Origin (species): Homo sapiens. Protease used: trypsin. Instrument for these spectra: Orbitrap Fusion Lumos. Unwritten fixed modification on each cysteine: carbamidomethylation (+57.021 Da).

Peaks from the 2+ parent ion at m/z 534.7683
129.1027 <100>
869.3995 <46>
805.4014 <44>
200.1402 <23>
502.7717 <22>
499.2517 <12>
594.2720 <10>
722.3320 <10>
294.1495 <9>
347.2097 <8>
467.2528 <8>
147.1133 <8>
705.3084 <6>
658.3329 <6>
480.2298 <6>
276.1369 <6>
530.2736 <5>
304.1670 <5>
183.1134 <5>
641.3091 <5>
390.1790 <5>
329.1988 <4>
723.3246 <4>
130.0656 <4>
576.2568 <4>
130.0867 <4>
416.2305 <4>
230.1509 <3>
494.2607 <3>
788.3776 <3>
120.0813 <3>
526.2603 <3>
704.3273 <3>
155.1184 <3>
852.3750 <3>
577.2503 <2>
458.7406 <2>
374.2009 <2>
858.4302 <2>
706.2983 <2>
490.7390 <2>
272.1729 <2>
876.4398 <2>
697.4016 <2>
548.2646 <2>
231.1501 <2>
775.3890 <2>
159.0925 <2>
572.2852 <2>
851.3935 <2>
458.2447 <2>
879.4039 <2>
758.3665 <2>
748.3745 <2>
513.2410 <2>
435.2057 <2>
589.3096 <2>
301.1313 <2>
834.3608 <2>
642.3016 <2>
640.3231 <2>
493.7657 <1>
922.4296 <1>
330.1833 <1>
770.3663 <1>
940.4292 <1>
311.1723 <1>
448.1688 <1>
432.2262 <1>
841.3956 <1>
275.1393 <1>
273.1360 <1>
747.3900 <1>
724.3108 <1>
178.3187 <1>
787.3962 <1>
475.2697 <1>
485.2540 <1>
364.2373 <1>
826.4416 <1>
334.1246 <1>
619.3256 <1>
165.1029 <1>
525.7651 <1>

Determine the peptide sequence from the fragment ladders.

The precursor is at m/z 534.7683, its charge is 2+, and its neutral mass is 1067.522 Da.

y ladder (C-terminus first), start = water + proton (19.018):
y1 147.1133: +128.0955 = K
y2 294.1495: +147.0362 = M(+15.99)
y3 480.2298: +186.0803 = W
y4 594.2720: +114.0422 = N
y5 722.3320: +128.0600 = Q
y6 869.3995: +147.0675 = F
Last y -> MH+ (whole peptide): 199.13 = a gap (could be A + K, in either order)

The b series is read from the N-terminus and starts from a proton (1.007):
b2 200.1402: +199.1329 = a gap (could be A + K, in either order)
b3 347.2097: +147.0695 = F
b4 475.2697: +128.0600 = Q
b5 589.3096: +114.0399 = N
b6 775.3890: +186.0794 = W
b7 922.4296: +147.0406 = M(+15.99)
From the final b ion to the full peptide (MH+, water subtracted): 128.09 = K

These singly charged ions give only part of the sequence: [199.1329 Da]FQNWM[+15.9949]K.

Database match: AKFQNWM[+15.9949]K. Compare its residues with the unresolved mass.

199.1329 Da is AK, whose residues add up to 199.132.
Total: 1067.522 Da calculated, 1067.522 Da from the precursor.

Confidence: confident, 99%
Annotation:
147.1133 → y1
294.1495 → y2
480.2298 → y3
594.2720 → y4
722.3320 → y5
869.3995 → y6
435.2057 → y6^2
499.2517 → y7^2
200.1402 → b2
347.2097 → b3
475.2697 → b4
589.3096 → b5
775.3890 → b6
922.4296 → b7
129.1027 → y1-H2O
130.0867 → y1-NH3
230.1509 → y2-CH4SO
276.1369 → y2-H2O
416.2305 → y3-CH4SO
530.2736 → y4-CH4SO
577.2503 → y4-NH3
658.3329 → y5-CH4SO
705.3084 → y5-NH3
805.4014 → y6-CH4SO
852.3750 → y6-NH3
467.2528 → y7-CH4SO^2
490.7390 → y7-NH3^2
183.1134 → b2-NH3
329.1988 → b3-H2O
330.1833 → b3-NH3
458.2447 → b4-NH3
572.2852 → b5-NH3
758.3665 → b6-NH3
858.4302 → b7-CH4SO
502.7717 → parent-CH4SO^2
525.7651 → parent-H2O^2
526.2603 → parent-NH3^2
390.1790 → FQN internal
448.1688 → NWM[+15.9949] internal
576.2568 → FQNW internal
120.0813 → immonium F
159.0925 → immonium W